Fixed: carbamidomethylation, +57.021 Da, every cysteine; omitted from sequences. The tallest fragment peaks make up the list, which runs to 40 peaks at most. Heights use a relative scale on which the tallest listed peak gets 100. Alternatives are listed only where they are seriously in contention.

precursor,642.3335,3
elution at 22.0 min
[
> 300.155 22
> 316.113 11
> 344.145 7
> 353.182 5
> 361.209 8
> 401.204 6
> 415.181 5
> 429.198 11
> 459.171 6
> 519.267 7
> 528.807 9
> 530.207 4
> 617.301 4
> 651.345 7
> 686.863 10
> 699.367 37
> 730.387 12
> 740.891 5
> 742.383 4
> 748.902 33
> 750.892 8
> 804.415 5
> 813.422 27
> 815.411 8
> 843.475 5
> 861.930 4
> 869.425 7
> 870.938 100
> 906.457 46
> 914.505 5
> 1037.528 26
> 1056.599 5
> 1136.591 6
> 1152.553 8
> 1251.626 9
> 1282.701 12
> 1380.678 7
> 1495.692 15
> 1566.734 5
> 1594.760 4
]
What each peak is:
870.938  y15²⁺
906.457  y16²⁺
699.367  y12²⁺
748.902  y13²⁺
813.422  y14²⁺
300.155  b3
1282.701  y11
429.198  b4
316.113  int. ADE
528.807  y9²⁺
361.209  y3
344.145  int. DEV
459.171  int. DEVD
401.204  a4
804.415  y14-H2O²⁺
1056.599  y9
415.181  int. ADEV
861.930  y15-H2O²⁺
Assignment: LADEVDPETRPVLEDVK
Conf.: 99%
Mods: none; Elemental formula: C83H137N21O31; Calculated mass: 1923.9789 Da; Share of listed intensity explained: 67%; Cleavages seen: 8 of 16; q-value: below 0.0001; Measured neutral mass: 1923.979 Da; Order not shown by the fragments: P7-E8, T9-E14, D15-K17

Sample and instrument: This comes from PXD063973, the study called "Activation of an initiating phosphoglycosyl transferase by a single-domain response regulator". Source organism: Myxococcus xanthus DK 1622. Conditions of this sample: strain: DK1622 background; material: cells. Protein digestion was performed with trypsin. Instrument: Orbitrap Exploris 480; fragmentation: HCD.